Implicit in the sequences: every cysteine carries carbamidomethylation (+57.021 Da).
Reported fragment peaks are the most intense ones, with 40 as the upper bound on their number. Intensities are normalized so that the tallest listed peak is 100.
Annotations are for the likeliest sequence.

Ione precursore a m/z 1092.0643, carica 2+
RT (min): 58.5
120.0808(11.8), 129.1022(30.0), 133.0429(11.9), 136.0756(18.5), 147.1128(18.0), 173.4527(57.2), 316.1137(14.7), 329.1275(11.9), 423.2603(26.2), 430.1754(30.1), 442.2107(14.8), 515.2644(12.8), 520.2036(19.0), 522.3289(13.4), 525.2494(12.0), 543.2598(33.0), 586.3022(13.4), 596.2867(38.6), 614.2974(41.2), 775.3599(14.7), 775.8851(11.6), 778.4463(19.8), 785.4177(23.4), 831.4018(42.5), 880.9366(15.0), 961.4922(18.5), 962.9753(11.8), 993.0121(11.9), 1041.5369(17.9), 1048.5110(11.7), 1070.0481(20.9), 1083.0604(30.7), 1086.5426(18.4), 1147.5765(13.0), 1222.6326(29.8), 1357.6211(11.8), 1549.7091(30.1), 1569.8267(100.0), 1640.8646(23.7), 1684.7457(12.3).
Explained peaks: 129.1022: y1-18, 133.0429: C(cam) immonium, 136.0756: Y immonium, 147.1128: y1, 329.1275: internal PCA, 423.2603: y3, 430.1754: b4, 442.2107: internal PCAL, 515.2644: a5, 522.3289: y4, 525.2494: b5-18, 543.2598: b5, 586.3022: a6, 596.2867: b6-18, 614.2974: b6, 778.4463: y7, 785.4177: y14^2, 831.4018: b16^2, 880.9366: b17^2, 961.4922: b9, 993.0121: y18^2, 1041.5369: y19^2, 1083.0604: precursor-18^2, 1222.6326: y11, 1569.8267: y14, 1640.8646: y15
First choice: TPCALAPHLSEEVGAQVYLK
Estimated confidence: 0.99
PTMs: only the fixed ones
Calculated mass: 2182.1092 Da
Precursor mass error: +2.2 ppm
Share of listed intensity explained: 72%
Cleavages seen: 10 of 19
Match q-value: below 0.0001

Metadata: The study's record names Sulfurospirillum multivorans and Sulfurospirillum cavolei NBRC 109482. The peptides come from proteins digested with trypsin. The measurements used Orbitrap Fusion as the mass spectrometer and HCD for fragmentation.